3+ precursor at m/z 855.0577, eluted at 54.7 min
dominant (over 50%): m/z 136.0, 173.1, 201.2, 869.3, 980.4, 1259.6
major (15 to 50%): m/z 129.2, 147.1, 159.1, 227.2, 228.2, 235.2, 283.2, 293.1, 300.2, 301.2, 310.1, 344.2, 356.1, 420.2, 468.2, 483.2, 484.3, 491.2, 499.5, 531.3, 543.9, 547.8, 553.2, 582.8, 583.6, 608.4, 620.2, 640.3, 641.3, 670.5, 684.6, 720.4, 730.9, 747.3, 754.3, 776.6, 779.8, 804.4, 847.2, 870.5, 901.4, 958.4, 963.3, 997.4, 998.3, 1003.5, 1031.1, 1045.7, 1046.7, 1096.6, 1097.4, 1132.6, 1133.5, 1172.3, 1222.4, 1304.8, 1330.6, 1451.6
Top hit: TVVSNPSGNFTEAYVQDNGDGTYK, probability 0.99
Mods: none; Calculated monoisotopic mass: 2562.1510 Da; Mass error: +0.1 ppm; Bond coverage: 13 of 23; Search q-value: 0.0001; Observed mass: 2562.151 Da; Residues whose order the peaks leave open: T1-V2, S4-F10, T11-E12, G19-D20, G21-T22
Peak identities: 129.2 is y1-H2O, 136.0 is imm Y, 147.1 is y1, 173.1 is a2, 201.2 is b2, 293.1 is y2-NH3, 300.2 is b3, 310.1 is y2, 468.2 is y4, 483.2 is b5-H2O, 608.4 is b12-H2O++, 640.3 is y6, 754.3 is y7, 869.3 is y8, 870.5 is y8 13C, 980.4 is y9-NH3, 997.4 is y9, 998.3 is y9 13C, 1003.5 is b10, 1096.6 is y10, 1132.6 is y21++, 1259.6 is y11, 1330.6 is y12

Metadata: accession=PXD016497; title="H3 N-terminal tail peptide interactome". Sample: Xenopus laevis. Sample conditions: material: egg extract; extract: biotinylated H3.3 N-terminal tail peptide pull-down, streptavidin beads. Proteins were subjected to digestion with trypsin. Recorded with HCD fragmentation (instrument: Orbitrap Fusion). Low-resolution MS/MS; allow 0.5 m/z on fragment masses.